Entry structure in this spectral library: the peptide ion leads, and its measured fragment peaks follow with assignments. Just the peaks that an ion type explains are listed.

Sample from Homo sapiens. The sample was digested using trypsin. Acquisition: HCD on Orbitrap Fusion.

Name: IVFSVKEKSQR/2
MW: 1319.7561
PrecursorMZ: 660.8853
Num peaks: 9
185.165 57 a2
213.160 62 b2
390.210 17 y3
554.810 100 y9^2+
604.344 22 y10^2+
647.347 35 y5
775.443 51 y6
961.542 53 y8
1108.611 83 y9
Probability: 99%

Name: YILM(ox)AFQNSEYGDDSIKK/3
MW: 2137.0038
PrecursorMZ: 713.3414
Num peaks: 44
120.081 12 immonium F
129.102 16 y1-H2O
130.086 3 y1-NH3
136.076 100 immonium Y
147.113 6 y1
191.085 3 int M(ox)A-CO
219.080 4 int M(ox)A
249.159 81 a2
261.127 11 int LM(ox)
275.208 10 y2
276.135 4 int FQ
277.154 29 b2
332.164 13 int LM(ox)A
347.171 3 int AFQ
366.149 5 int M(ox)AF
388.293 3 y3
390.239 5 b3
463.234 8 y8^2+
475.324 6 y4
479.233 3 int LM(ox)AF
494.207 3 int M(ox)AFQ
537.272 4 b4
590.350 8 y5
608.312 6 b5
683.813 7 y12-NH3^2+
705.377 5 y6
755.378 4 b6
762.399 29 y7
801.377 9 y14^2+
874.894 6 y15^2+
883.438 4 b7
899.438 7 y16-CH4SO^2+
922.922 3 y16-NH3^2+
925.462 33 y8
931.429 10 y16^2+
1036.496 6 y9-H2O
1054.505 15 y9
1141.537 11 y10
1237.567 4 y11-H2O
1238.543 3 y11-NH3
1255.582 16 y11
1366.610 6 y12-NH3
1383.630 6 y12
1601.732 3 y14
Probability: 99%